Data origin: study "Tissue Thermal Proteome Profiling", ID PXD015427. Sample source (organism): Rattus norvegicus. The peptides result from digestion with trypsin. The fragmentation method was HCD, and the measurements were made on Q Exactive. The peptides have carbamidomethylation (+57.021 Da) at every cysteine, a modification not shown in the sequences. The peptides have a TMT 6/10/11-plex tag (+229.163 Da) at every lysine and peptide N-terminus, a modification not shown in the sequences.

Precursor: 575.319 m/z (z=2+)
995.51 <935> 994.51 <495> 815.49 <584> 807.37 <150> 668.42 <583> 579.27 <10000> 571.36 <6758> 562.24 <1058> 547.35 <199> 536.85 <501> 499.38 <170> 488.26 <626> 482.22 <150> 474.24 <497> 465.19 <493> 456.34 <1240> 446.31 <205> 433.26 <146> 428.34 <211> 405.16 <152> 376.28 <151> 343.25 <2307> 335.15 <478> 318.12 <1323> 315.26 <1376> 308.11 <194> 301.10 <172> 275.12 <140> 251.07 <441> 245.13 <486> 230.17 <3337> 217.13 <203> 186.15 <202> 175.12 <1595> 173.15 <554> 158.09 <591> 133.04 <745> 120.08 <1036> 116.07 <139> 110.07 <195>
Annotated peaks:
175.12 → y_1 +R
335.15 → y_2 +C
482.22 → y_3 +F
579.27 → y_4 +P
807.37 → y_6 +ID
343.25 → b_1 +L
456.34 → b_2 +I
571.36 → b_3 +D
668.42 → b_4 +P
815.49 → b_5 +F
158.09 → y_1-NH3
318.12 → y_2-NH3
465.19 → y_3-NH3
562.24 → y_4-NH3
315.26 → a_1
428.34 → a_2
217.13 → internal PF-CO
245.13 → internal PF
308.11 → internal FC
405.16 → internal PFC
120.08 → Imm-F
133.04 → Imm-C(cam)
230.17 → intact tag
Candidates, best first:
#1 LIDPFCR (99%)
PTMs: only the fixed ones
Elemental formula: C49[13C]4H85N12[15N]O13S
Calculated mass: 1148.6215 Da
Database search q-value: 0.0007
Stretches of unproven order: none